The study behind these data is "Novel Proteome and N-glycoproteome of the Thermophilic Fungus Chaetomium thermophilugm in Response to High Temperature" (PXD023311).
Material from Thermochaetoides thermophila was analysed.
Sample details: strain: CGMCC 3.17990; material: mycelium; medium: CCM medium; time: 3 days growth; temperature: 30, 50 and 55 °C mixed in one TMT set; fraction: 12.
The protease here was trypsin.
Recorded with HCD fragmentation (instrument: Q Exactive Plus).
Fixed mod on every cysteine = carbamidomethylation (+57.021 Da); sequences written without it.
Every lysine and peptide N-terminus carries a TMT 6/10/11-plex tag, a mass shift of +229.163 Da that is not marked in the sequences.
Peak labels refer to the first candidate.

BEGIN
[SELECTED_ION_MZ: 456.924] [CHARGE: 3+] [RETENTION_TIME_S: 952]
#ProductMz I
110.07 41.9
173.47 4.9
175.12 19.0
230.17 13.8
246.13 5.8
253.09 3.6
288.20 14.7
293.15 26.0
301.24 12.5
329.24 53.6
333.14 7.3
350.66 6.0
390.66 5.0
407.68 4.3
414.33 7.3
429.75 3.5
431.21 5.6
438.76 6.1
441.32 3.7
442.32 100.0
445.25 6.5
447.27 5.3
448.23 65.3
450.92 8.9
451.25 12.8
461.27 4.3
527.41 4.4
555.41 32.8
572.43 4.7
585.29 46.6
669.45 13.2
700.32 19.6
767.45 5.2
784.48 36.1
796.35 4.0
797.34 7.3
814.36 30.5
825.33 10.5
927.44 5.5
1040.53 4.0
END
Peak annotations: 175.12 (y1 +R), 288.20 (y2 +L), 448.23 (y3 +C), 585.29 (y4 +H), 293.15 (y4++), 700.32 (y5 +D), 350.66 (y5++), 814.36 (y6 +N), 407.68 (y6++), 927.44 (y7 +I), 1040.53 (y8 +L), 329.24 (b1 +V), 442.32 (b2 +L), 555.41 (b3 +I), 669.45 (b4 +N), 784.48 (b5 +D), 461.27 (b6++ +H), 431.21 (y3-NH3), 796.35 (y6-H2O), 797.34 (y6-NH3), 767.45 (b5-NH3), 301.24 (a1), 414.33 (a2), 527.41 (a3), 450.92 (precursor-H2O+++), 451.25 (precursor-NH3+++), 253.09 (int(DH)), 110.07 (Imm-H), 230.17 (whole tag)
ID: VLINDHCLR
ID confidence: 99%
Competing matches: nothing close
Modifications: only the fixed ones
Chemical formula: C56[13C]4H102N17[15N]O16S
Calculated monoisotopic mass: 1367.7546 Da
Bonds covered: 8 of 8
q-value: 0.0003
Source protein: O-methyltransferase C-terminal domain-containing protein (CTHT_0014040, G0S1L6)
Protein positions: 437-445